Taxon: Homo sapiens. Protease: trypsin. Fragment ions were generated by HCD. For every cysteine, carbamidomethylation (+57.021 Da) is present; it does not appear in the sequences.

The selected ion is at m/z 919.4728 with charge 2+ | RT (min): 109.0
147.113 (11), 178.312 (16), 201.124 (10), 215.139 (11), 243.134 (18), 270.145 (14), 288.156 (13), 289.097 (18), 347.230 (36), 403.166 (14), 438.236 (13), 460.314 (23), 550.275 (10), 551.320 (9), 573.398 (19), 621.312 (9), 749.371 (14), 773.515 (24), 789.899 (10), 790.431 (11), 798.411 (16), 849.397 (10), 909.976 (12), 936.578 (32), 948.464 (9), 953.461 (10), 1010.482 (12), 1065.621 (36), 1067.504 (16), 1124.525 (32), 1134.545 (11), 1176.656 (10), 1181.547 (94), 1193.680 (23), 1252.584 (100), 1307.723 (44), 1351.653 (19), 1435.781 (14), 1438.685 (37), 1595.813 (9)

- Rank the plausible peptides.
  {"IECQNQEYSLLLSIK": "high"}

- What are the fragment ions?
  y11+ 1307.723, y3+ 347.230, y9+ 1065.621, y8+ 936.578, y7+ 773.515, y4+ 460.314, y10+ 1193.680, y5+ 573.398, int(CQ) 289.097, b2+ 243.134, y13++ 798.411, b3+ 403.166, y12+ 1435.781, a2+ 215.139, y1+ 147.113, y13-NH3++ 789.899, int(SL) 201.124, y10-NH3+ 1176.656, y13+ 1595.813

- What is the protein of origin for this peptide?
  Keratin, type I cytoskeletal 9 (KRT9, P35527), residues 430 to 444.